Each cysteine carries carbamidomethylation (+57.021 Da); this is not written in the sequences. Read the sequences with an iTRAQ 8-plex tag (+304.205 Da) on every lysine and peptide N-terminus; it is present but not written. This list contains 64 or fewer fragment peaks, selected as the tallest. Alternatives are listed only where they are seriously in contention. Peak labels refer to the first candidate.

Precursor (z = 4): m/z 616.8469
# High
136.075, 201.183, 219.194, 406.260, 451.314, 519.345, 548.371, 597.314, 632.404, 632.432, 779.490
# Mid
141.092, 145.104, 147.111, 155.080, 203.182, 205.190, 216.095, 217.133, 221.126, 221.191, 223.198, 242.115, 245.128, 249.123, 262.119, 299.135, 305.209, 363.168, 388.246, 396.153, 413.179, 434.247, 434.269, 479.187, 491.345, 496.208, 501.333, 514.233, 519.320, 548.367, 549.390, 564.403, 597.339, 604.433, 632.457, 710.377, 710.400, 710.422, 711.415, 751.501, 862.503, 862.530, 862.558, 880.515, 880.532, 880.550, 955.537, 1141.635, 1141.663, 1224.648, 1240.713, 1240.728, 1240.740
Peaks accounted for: 136.075 is Imm-Y | 155.080 is PG internal | 242.115 is PGS internal | 249.123 is FT internal | 262.119 is FN internal | 299.135 is PGSG internal | 363.168 is TFN internal | 406.260 is b1 | 413.179 is PGSGN internal | 451.314 is y1 | 491.345 is a2 | 501.333 is b2-H2O | 519.345 is b2 | 548.371 is y2 | 604.433 is a3 | 632.432 is b3 | 710.377 is y11-H2O++ | 751.501 is a4 | 779.490 is b4 | 862.530 is b5-H2O | 880.550 is b5 | 1141.663 is b7 | 1224.648 is y9 | 1240.728 is b8
Candidates, best first:
#1 TLLFTFNVPGSGNTYPK [99%]
PTMs: only the fixed ones; Molecular formula: C101[13C]14H178N26[15N]2O31; Precursor error: -1.6 ppm; Intensity explained: 53%; Cleavages seen: 9 of 16; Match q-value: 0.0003; Source protein: PAT complex subunit CCDC47 (CCDC47, A0ABI7XCE1); Species: Felis catus; Order not fixed by the main ion series: F6-N7, P9-Y15

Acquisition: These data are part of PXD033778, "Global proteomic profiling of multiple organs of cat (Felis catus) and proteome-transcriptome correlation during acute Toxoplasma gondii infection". Material from Felis catus was analysed. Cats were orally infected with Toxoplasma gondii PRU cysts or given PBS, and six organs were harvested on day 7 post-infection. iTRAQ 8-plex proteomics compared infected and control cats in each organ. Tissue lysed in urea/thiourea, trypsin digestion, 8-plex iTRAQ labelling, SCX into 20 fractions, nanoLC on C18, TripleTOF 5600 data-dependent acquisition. Recorded for this sample: time: 7 days post-infection. Cleaved with trypsin. Instrument = TripleTOF 5600.